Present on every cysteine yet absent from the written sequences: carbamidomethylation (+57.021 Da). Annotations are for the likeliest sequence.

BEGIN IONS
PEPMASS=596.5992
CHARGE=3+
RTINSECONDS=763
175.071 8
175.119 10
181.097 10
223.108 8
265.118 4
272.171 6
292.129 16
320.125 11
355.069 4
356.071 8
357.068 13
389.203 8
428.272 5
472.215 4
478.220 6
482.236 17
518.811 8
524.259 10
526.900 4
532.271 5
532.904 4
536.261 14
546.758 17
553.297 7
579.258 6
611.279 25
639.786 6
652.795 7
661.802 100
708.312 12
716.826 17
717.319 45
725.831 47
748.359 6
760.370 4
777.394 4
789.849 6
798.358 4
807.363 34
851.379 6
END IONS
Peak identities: y1 +R at 175.119, y2 +P at 272.171, y3 +R at 428.272, y6 +GYE at 777.394, y6^2+ at 389.203, y8^2+ +GE at 482.236, y9^2+ +E at 546.758, y10^2+ +E at 611.279, y11^2+ +T at 661.802, y12^2+ +Q at 725.831, y13^2+ +Y at 807.363, b2 +SS at 175.071, y6-NH3 at 760.370, y11-H2O^2+ at 652.795, y12-H2O^2+ at 716.826, y12-NH3^2+ at 717.319, y13-H2O^2+ at 798.358, b3-H2O at 320.125, int. YQ at 292.129
Best hit: SSYQTEEGEGYERPR, secure
Modifications: none
Elemental formula: C74H110N22O30
Theoretical neutral mass: 1786.7758 Da
Error: -0.0 ppm
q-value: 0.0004
Measured neutral mass: 1786.776 Da

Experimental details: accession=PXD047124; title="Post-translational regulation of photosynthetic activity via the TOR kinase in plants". Species of origin: Nicotiana benthamiana. Conditions of this sample: material: leaf; treatment: AZD-8055 (TOR inhibitor); dose: 10 µM. The protease here was trypsin. Run on Q Exactive, fragmented with HCD.